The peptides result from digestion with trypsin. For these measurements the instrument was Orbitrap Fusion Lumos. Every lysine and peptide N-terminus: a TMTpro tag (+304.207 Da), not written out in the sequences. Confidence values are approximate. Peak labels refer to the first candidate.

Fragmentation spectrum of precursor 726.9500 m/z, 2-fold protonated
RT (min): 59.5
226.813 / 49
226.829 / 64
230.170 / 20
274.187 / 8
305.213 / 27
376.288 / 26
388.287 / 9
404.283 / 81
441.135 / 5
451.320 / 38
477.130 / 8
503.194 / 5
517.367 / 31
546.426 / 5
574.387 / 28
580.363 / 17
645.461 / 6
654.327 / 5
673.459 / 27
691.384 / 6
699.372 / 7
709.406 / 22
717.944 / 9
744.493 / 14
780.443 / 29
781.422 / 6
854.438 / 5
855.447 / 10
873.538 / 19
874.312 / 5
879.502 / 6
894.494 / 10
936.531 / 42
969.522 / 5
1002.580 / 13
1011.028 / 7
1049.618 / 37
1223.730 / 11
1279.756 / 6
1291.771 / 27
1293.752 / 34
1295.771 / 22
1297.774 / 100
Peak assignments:
- 451.320: y(1) +K
- 580.363: y(2) +E
- 709.406: y(3) +E
- 780.443: y(4) +A
- 936.531: y(6) +GV
- 1049.618: y(7) +I
- 404.283: b(1) +V
- 517.367: b(2) +I
- 574.387: b(3) +G
- 673.459: b(4) +V
- 744.493: b(5) +A
- 873.538: b(6) +E
- 1002.580: b(7) +E
- 376.288: a(1)
- 645.461: a(4)
- 717.944: precursor-H2O++
- 305.213: whole tag
Assignment: VIGVAEEK [very strong]
Modifications: only the fixed ones; Chemical formula: C53[13C]14H115N11[15N]4O19; Calculated mass: 1451.8845 Da; Error: +0.7 ppm; Cleavages seen: 7 of 7; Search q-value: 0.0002